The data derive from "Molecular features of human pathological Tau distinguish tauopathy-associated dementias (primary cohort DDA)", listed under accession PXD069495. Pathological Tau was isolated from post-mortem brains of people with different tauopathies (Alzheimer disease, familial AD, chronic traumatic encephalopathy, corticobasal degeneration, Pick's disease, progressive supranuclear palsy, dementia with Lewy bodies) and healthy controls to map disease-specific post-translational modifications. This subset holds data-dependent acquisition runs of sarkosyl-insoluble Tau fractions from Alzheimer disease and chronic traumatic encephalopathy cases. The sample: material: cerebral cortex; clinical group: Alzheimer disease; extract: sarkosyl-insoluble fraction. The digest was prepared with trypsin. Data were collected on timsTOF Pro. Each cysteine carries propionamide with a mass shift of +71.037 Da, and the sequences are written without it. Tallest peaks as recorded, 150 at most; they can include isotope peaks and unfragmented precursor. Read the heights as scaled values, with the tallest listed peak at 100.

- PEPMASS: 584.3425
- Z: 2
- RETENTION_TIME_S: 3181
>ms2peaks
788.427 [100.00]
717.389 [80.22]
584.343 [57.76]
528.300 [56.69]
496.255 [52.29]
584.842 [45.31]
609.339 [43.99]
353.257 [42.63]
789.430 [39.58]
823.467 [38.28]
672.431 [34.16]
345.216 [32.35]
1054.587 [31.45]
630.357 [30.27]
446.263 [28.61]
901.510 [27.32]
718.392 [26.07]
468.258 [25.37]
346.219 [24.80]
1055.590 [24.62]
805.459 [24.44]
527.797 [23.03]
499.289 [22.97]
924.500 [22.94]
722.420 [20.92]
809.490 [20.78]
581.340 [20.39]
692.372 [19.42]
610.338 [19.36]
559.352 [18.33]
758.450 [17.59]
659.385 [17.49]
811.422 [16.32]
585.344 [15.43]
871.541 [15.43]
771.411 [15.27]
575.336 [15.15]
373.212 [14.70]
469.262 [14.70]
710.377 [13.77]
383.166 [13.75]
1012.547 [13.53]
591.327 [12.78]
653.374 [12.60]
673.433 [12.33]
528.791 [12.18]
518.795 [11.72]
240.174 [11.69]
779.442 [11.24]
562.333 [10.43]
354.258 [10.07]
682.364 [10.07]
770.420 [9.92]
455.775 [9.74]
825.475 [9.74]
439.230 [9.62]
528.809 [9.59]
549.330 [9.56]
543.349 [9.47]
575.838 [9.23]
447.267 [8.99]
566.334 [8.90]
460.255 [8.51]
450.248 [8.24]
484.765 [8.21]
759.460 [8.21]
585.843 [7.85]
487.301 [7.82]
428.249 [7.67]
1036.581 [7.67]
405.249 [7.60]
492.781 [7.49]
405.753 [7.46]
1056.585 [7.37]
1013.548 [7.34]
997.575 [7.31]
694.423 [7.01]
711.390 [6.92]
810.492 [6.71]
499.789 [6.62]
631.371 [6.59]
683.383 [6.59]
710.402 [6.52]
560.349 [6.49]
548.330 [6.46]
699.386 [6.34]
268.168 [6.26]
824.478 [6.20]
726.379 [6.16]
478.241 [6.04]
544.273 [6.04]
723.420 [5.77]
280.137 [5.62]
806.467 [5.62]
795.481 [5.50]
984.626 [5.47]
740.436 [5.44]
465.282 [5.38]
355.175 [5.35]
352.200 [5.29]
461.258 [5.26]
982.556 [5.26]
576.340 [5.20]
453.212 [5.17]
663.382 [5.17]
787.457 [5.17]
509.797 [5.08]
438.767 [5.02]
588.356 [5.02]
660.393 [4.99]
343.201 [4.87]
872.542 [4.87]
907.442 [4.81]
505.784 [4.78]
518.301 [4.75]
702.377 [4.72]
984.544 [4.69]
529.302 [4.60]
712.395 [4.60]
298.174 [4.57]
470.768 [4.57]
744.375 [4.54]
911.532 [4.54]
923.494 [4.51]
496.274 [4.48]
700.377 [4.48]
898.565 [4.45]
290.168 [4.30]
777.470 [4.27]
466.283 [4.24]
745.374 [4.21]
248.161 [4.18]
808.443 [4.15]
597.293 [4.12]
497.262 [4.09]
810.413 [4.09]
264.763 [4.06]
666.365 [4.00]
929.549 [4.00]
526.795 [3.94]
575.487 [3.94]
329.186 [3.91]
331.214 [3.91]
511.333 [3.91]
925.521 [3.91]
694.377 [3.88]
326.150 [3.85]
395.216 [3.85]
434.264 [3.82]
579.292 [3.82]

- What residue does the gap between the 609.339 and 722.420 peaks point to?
  The two peaks differ by 113.081; this matches leucine or isoleucine (L/I), residue mass 113.084.

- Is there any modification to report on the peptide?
  No modification to report.

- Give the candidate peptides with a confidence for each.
  IGSTHILTPTK
ID confidence: 99%

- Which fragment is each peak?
  248.16 = y2 | 326.15 = internal STH | 345.22 = y3 | 352.20 = internal THI | 383.17 = internal GSTH | 405.25 = y7++ | 405.75 = y7++ M+1 | 428.25 = y4-H2O | 439.23 = internal STHI | 446.26 = y4 | 447.27 = y4 M+1 | 455.78 = y8++ | 465.28 = internal THIL | 468.26 = a5 | 469.26 = a5 M+1 | 478.24 = b5-H2O | 496.26 = b5 | 497.26 = b5 M+1 | 499.29 = y9++ | 499.79 = y9++ M+1 | 518.80 = y10-H2O++ | 527.80 = y10++ | 559.35 = y5 | 575.34 = precursor-H2O++ | 575.84 = precursor-H2O++ M+1 | 576.34 = precursor-H2O++ M+2 | 581.34 = a6 | 584.34 = precursor++ | 584.84 = precursor++ M+1 | 585.34 = precursor++ M+2 | 585.84 = precursor++ M+3 | 591.33 = b6-H2O | 609.34 = b6 | 610.34 = b6 M+1 | 672.43 = y6 | 673.43 = y6 M+1 | 694.42 = a7 | 722.42 = b7 | 723.42 = b7 M+1 | 795.48 = a8 | 805.46 = b8-H2O | 806.47 = b8-H2O M+1 | 809.49 = y7 | 810.49 = y7 M+1 | 823.47 = b8 | 997.58 = y9 | 1036.58 = y10-H2O | 1054.59 = y10 | 1055.59 = y10 M+1 | 1056.59 = y10 M+2

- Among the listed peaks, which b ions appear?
  b5, b6, b7 and b8.